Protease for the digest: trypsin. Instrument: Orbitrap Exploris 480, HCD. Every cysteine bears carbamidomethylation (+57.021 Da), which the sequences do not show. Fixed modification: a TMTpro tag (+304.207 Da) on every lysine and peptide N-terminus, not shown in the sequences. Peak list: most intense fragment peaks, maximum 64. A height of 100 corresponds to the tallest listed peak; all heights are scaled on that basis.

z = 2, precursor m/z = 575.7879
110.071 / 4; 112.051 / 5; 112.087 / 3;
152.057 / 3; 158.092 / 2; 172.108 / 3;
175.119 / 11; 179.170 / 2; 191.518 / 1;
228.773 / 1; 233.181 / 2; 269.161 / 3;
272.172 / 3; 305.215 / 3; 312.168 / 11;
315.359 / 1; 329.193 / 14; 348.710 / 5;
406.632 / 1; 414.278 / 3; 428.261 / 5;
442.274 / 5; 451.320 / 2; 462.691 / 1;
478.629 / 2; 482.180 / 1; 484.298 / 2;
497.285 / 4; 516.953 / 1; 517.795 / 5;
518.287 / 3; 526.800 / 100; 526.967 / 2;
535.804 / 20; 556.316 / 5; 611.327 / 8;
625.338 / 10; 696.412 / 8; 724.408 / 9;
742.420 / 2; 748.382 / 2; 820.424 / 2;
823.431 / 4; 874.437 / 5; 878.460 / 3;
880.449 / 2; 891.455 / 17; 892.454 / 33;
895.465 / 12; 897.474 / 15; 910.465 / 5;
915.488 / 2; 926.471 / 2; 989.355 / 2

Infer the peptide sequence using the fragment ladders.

The precursor ion at m/z 575.7879 carries charge 2+, so its neutral mass is 1149.561 Da.

y series (read from the C-terminus; start 19.018, water plus a proton):
y1 175.119: +156.101 = R
y3 329.193: +154.074 = possibly G + P (order not shown)
y4 428.261: +99.068 = V
From the last y ion to the whole peptide (MH+): 722.31 = an unread stretch

Beginning at a proton (1.007), read the b ions from the N-terminus:
b1 442.274: +441.267 = H with the terminal +304.21
b2 556.316: +114.042 = N

From b 556.316, y 428.261 and the neutral mass: 167.00 = S(+79.97)

Partial sequence: HNS[Phospho]V<gap 154.074>R.

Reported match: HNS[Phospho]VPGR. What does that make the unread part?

The gap of 154.074 is PG, calculated 154.074.
Its calculated mass is 1149.562 Da, and the precursor gives 1149.561.

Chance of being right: 99%
Identified fragments:
mz,ion
175.119,y1
329.193,y3
428.261,y4
442.274,b1
556.316,b2
158.092,y1-17
312.168,y3-17
497.285,y5-98
611.327,y6-98
625.338,b3-98
724.408,b4-98
414.278,a1
526.800,parent-98^2
110.071,Imm-H
112.087,Imm-R-17
305.215,tag ion